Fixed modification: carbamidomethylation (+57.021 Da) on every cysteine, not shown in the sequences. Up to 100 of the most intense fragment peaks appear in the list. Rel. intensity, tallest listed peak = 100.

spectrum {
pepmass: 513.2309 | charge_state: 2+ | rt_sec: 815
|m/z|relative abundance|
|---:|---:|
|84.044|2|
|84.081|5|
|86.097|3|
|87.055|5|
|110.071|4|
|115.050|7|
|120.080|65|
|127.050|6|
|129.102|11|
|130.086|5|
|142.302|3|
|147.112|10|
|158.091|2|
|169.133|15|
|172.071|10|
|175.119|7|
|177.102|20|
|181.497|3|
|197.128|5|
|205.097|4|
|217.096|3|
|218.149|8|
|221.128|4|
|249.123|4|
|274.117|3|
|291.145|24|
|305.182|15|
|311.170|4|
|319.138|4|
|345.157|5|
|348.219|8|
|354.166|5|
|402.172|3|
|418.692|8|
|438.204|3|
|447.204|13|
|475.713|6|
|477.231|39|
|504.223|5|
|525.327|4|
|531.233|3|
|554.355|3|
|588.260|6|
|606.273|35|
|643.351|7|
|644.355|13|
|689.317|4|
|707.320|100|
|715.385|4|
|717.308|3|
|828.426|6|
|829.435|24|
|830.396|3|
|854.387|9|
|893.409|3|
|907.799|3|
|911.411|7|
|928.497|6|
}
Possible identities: {"GGGFTEGDSAK": "99%"}
Modifications: none
Chemical formula: C42H64N12O18
Monoisotopic mass: 1024.4462 Da
Share of listed intensity explained: 76%
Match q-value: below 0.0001
Source protein: Uncharacterized protein (TGME49_229640, S8F075)
Protein positions: 110-120
Observed mass: 1024.447 Da
Order taken from the database: G7-D8
Interpreted peaks:
- y(1), 147.112
- y(2), 218.149
- y(3), 305.182
- y(5), 477.231
- y(6), 606.273
- y(7), 707.320
- y(7)^2+, 354.166
- y(8), 854.387
- y(9), 911.411
- b(2), 115.050
- b(3), 172.071
- b(4), 319.138
- y(1)-H2O, 129.102
- y(1)-NH3, 130.086
- y(6)-H2O, 588.260
- y(7)-H2O, 689.317
- y(7)-H2O^2+, 345.157
- y(8)-H2O^2+, 418.692
- y(9)-H2O, 893.409
- y(9)-H2O^2+, 447.204
- y(10)-H2O^2+, 475.713
- b(5)-H2O, 402.172
- a(2), 87.055
- a(4), 291.145
- precursor-H2O^2+, 504.223
- internal GF-CO, 177.102
- internal GF, 205.097
- internal FT-CO, 221.128
- internal FT, 249.123
- immonium E-H2O, 84.044
- immonium K-NH3, 84.081
- immonium F, 120.080

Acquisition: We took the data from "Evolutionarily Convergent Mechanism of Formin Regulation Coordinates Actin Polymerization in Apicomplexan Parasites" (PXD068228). Species of origin: Toxoplasma gondii ME49. Experimental condition: strain: ME49; extract: in-gel tryptic digest. Cleaved with trypsin. Recorded on Orbitrap Eclipse.